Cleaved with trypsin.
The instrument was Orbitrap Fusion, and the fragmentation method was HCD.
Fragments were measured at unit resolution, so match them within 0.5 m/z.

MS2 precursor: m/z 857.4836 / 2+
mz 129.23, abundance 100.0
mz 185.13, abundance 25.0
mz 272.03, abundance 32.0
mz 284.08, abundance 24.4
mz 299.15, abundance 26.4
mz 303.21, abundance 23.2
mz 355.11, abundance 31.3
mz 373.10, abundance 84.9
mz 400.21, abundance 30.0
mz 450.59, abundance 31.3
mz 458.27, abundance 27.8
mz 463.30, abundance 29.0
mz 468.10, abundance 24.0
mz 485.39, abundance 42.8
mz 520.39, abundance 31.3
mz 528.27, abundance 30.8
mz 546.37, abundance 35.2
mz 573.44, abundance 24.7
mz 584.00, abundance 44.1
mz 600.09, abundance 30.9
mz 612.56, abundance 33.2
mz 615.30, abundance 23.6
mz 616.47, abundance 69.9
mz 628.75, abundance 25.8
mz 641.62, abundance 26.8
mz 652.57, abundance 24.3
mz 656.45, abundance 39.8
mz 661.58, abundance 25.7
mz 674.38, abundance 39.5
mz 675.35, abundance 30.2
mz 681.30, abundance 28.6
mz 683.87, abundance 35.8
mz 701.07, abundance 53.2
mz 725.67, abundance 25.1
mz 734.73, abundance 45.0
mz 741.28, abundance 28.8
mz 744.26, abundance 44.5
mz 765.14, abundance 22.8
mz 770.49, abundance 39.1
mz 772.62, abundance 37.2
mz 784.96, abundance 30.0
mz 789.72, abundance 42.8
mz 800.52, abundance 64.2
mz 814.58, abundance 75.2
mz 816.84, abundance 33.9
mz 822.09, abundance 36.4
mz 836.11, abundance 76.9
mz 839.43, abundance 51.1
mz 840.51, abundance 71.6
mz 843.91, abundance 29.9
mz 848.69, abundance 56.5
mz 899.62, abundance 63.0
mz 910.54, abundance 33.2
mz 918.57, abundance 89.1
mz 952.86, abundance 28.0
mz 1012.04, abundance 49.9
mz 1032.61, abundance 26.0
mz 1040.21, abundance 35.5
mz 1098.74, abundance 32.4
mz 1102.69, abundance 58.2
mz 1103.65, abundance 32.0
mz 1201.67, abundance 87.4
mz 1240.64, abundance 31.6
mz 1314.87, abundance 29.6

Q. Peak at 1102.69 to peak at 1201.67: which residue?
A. Peak-to-peak difference 98.98; matches valine (V), residue mass 99.07.

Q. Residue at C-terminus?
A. It is lysine (K).

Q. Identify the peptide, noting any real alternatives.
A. {"KGDVIVAINGMPIASTK": "confident"}

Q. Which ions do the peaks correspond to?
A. 129.23: y1-H2O, 284.08: b3-NH3, 400.21: b4, 612.56: b6, 616.47: y6, 765.14: y15++, 848.69: precursor-H2O++, 910.54: b9, 918.57: y9, 1098.74: b11, 1102.69: y11, 1103.65: y11 M+1, 1201.67: y12, 1314.87: y13

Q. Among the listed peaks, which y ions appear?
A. y6, y9, y11, y12, y13 and y15.